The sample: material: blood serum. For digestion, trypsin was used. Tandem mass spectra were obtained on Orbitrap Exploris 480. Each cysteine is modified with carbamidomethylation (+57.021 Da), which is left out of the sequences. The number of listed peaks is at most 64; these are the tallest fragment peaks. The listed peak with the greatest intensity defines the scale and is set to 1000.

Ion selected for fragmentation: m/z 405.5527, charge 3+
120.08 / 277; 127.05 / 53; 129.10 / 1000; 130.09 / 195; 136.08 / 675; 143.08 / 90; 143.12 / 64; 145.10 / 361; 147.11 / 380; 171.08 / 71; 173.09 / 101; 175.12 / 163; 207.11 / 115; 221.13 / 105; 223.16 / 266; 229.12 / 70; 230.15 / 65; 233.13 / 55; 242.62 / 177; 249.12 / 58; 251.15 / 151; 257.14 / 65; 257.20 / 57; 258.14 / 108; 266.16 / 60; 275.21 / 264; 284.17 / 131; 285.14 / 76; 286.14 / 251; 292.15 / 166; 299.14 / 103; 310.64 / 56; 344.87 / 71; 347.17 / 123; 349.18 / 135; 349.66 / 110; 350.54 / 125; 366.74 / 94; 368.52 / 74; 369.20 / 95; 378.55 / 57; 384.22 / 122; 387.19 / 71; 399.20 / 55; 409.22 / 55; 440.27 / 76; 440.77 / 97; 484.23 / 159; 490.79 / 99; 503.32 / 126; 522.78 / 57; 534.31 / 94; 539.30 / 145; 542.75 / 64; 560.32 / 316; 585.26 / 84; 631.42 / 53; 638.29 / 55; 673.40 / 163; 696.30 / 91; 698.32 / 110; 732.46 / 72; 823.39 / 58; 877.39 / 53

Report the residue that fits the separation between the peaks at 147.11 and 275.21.
Taking the difference yields 128.10, in agreement with lysine (K), residue mass 128.09.

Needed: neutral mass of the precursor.
Mass (neutral) 1213.636 Da, computed as (m/z − 1.00728) × 3.

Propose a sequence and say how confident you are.
M[+15.9949]STFTKLDKK
Match confidence: confident

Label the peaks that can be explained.
imm. F	120.08
y(1)-18	129.10
y(1)-17	130.09
y(1)	147.11
b(2)-64	171.08
y(2)-18	257.20
y(2)	275.21
y(6)^2	366.74
prec-64^3	384.22
y(7)^2	440.27
y(8)^2	490.79
y(4)	503.32
y(9)^2	534.31
y(5)	631.42
y(6)	732.46

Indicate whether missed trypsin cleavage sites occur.
Number missed: 2, directly after K6 and K9.

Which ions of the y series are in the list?
y1, y2, y4, y5, y6, y7, y8 and y9.